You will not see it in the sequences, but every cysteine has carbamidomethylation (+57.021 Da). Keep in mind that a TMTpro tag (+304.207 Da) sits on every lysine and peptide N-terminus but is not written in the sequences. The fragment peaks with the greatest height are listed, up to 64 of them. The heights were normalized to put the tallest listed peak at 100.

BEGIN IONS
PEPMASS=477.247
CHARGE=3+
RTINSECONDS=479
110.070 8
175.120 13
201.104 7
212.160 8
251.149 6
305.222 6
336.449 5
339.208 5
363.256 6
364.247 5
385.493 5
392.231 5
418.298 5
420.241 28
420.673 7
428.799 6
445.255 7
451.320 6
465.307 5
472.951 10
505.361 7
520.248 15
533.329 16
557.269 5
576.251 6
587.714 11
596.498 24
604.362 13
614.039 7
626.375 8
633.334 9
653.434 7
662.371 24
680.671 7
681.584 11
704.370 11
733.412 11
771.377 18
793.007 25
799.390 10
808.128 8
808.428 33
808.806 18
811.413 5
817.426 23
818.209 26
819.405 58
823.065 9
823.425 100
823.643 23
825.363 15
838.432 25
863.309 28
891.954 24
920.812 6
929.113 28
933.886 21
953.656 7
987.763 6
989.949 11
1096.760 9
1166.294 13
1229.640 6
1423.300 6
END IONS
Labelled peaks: y1 at 175.120 | b1 at 420.241 | b2 at 533.329 | y5-CH4SO at 633.334 | b3 at 662.371 | b4 at 733.412
Leading candidate: DLEALM[+15.9949]FDR
Reliability: 90%
Not ruled out: none close
PTMs: oxidation on M6; Explained intensity: 11%; Bonds covered: 5 of 8; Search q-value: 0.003; Protein: Phosphoglucomutase-1 (PGM1, P36871); Location: 444-452; Taxon: Homo sapiens; Order not shown by the fragments: L5-D8

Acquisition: Biological source: Homo sapiens. The sample: run type: fraction series; material: spinal cord tissue; extract: high-pH reversed-phase peptide fraction; fraction: 60. The proteins had been digested by trypsin. MS/MS on Orbitrap Astral, fragmentation by HCD.